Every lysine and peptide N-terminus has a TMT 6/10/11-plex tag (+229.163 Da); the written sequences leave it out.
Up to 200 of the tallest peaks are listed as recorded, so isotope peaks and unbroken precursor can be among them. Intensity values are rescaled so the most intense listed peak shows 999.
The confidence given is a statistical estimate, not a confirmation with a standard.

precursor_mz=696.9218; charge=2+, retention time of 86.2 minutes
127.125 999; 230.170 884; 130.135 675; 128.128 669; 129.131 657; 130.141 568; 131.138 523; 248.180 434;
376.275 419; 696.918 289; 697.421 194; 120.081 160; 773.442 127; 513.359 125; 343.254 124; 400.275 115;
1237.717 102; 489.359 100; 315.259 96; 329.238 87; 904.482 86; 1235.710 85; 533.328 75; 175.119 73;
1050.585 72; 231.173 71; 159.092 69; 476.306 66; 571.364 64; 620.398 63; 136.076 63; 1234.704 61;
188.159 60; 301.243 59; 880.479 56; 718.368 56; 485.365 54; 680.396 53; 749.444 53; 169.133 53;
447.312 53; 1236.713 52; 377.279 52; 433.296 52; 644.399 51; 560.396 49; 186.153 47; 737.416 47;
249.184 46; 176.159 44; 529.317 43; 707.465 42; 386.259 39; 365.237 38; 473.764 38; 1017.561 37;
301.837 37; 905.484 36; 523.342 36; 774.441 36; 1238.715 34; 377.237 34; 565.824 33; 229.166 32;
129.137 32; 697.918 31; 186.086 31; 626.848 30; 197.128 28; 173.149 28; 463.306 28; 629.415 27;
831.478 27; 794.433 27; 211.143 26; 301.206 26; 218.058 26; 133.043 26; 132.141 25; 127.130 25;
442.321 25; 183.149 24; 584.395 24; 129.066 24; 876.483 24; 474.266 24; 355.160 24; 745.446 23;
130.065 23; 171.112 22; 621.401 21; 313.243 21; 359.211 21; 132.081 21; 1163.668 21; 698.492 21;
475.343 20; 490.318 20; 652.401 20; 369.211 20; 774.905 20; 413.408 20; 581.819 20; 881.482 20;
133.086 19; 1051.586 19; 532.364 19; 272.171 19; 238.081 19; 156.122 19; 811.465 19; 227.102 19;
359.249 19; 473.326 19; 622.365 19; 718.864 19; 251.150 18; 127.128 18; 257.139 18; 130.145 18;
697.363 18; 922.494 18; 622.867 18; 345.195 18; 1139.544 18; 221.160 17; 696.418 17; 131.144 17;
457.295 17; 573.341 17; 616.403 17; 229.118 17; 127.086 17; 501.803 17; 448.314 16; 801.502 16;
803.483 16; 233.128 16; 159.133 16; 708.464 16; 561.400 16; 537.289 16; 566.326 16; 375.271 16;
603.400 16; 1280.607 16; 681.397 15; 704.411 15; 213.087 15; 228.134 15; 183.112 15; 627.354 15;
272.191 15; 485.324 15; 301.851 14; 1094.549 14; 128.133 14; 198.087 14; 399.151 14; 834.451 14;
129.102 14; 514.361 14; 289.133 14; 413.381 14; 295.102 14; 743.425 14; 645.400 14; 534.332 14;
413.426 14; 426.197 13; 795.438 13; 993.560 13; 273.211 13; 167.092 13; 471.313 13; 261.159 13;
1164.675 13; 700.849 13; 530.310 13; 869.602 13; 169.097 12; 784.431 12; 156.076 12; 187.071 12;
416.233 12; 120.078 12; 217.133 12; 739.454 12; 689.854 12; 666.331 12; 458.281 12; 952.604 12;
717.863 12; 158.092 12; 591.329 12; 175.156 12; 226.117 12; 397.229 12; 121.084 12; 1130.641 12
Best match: LGLMEMIK, probability 0.99
Modified residues: only the fixed ones
Elemental formula: C57[13C]8H115N11[15N]2O15S2
Error: +0.3 ppm
Matched intensity: 63%
Bond coverage: 7 of 7
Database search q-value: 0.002
Residues whose order the peaks leave open: none
Fragment ions: y1 = 376.275 | y2 = 489.359 | y3 = 620.398 | y4 = 749.444 | y5 = 880.479 | y6 = 993.560 | y7 = 1050.585 | b1 = 343.254 | b2 = 400.275 | b3 = 513.359 | b4 = 644.399 | b5 = 773.442 | b6 = 904.482 | b7 = 1017.561 | y1-NH3 = 359.249 | a1 = 315.259 | a3 = 485.365 | a4 = 616.403 | a5 = 745.446 | a6 = 876.483 | precursor 2+ = 696.918 | cleaved tag = 230.170 | tag reporter = 127.125 | tag reporter = 127.128 | tag reporter = 127.130 | tag reporter = 128.128 | tag reporter = 128.133 | tag reporter = 129.131 | tag reporter = 129.137 | tag reporter = 130.135 | tag reporter = 130.141 | tag reporter = 130.145 | tag reporter = 131.138 | tag reporter = 131.144 | tag reporter M+1 = 132.141 | cleaved tag M+1 = 231.173 | y1 M+1 = 377.279 | b3 M+1 = 514.361 | y3 M+1 = 621.401 | b4 M+1 = 645.400 | precursor 2+ M+1 = 697.421 | precursor 2+ M+2 = 697.918 | b5 M+1 = 774.441 | y5 M+1 = 881.482 | b6 M+1 = 905.484 | y7 M+1 = 1051.586

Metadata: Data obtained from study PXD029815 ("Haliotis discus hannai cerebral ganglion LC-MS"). Sample from Haliotis discus hannai. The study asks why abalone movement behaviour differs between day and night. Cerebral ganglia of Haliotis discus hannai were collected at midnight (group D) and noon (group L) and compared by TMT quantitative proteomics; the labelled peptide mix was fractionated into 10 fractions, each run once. Recorded for this sample: run type: fraction series; material: cerebral ganglion; time of day: 00:00 (group D) and 12:00 (group L) mixed in TMT set. Proteins were subjected to digestion with trypsin. Instrument used: LTQ FT. Fragmentation used: HCD.